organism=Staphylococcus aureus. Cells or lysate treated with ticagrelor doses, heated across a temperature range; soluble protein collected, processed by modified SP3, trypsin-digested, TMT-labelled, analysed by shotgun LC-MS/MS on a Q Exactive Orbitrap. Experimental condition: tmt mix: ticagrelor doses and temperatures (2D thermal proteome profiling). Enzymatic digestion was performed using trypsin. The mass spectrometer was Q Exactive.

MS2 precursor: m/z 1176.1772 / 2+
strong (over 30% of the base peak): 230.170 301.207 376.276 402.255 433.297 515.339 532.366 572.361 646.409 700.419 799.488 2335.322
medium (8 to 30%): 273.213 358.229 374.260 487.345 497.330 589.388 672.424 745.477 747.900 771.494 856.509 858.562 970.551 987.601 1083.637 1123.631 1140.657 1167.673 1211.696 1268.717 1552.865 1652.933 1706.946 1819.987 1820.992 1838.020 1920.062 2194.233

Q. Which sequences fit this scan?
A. [TMT6plex]-ATIGQVGNLQH[Oxidation]ELVNVGK[TMT6plex]
P(correct): 90%

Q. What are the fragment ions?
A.
376.28  y1
433.30  y2
532.37  y3
646.41  y4
745.48  y5
858.56  y6
987.60  y7
1140.66  y8
1268.72  y9
1552.87  y12
301.21  b1
402.26  b2
515.34  b3
572.36  b4
700.42  b5
799.49  b6
856.51  b7
970.55  b8
1083.64  b9
1211.70  b10
1819.99  b15
1123.63  y8-NH3
497.33  b3-H2O
273.21  a1
374.26  a2
487.35  a3
672.42  a5
771.49  a6
1167.67  precursor-NH3++
230.17  intact tag
1820.99  b15 isotope

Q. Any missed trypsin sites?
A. No missed cleavages.